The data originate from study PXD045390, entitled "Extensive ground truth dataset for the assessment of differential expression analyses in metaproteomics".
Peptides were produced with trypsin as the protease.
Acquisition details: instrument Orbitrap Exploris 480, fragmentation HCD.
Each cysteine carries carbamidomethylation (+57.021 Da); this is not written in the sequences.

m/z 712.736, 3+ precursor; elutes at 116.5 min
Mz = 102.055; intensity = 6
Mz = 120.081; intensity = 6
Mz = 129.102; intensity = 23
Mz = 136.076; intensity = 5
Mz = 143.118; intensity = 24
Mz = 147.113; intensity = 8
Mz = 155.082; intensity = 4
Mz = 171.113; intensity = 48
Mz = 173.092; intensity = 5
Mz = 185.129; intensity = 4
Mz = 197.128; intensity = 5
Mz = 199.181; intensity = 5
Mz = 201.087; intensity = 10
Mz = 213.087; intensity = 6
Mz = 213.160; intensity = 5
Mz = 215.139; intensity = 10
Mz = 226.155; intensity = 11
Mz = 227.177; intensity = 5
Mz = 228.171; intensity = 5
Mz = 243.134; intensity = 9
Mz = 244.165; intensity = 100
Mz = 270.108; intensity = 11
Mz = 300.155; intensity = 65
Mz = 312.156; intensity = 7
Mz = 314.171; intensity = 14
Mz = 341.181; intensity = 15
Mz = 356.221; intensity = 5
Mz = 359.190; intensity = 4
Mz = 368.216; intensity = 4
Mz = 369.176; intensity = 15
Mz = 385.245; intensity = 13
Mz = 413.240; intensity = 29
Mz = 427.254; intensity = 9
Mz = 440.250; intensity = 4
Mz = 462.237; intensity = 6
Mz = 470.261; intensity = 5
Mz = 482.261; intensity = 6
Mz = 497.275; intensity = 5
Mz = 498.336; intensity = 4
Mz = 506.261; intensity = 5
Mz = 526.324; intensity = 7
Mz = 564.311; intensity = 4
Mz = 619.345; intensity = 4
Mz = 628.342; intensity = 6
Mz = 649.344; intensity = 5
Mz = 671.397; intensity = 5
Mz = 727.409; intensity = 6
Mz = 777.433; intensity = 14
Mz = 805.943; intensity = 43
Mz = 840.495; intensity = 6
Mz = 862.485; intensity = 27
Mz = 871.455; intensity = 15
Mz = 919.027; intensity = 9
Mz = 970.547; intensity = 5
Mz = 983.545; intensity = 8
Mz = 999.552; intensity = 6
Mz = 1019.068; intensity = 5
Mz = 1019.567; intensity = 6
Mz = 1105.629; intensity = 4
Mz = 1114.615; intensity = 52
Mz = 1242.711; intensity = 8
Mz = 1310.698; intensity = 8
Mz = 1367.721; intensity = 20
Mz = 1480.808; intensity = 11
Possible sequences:
  VAEILGPDVKPGLEVIFDPK (0.99)
Molecular formula: C100H162N22O29
Calculated monoisotopic mass: 2135.1878 Da
Share of listed intensity explained: 83%
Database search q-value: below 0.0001
Order taken from the database: P7-D8, P11-V15
Fragment annotation:
244.17 y2
300.16 b3
1114.62 y10
171.11 b2
805.94 y15(2+)
413.24 b4
862.49 y16(2+)
143.12 a2
129.10 y1-18
369.18 GPDV internal
341.18 y3-18
777.43 y14(2+)
314.17 AEI internal
385.25 a4
270.11 GPD internal
226.16 y2-18
215.14 EI-28 internal
201.09 AE internal
427.25 AEIL internal
243.13 EI internal
919.03 y17(2+)
983.55 y18(2+)
1242.71 y11
147.11 y1
526.32 b5
312.16 PDV internal
1019.57 y19(2+) iso1
120.08 F immonium
213.09 PD internal
102.06 E immonium
999.55 y9-18
228.17 VK internal
227.18 IL internal
199.18 IL-28 internal
173.09 AE-28 internal
506.26 y4
671.40 y12(2+)
213.16 VI internal
1019.07 y19(2+)
155.08 GP internal
440.25 PDVK internal
359.19 y3
619.35 y5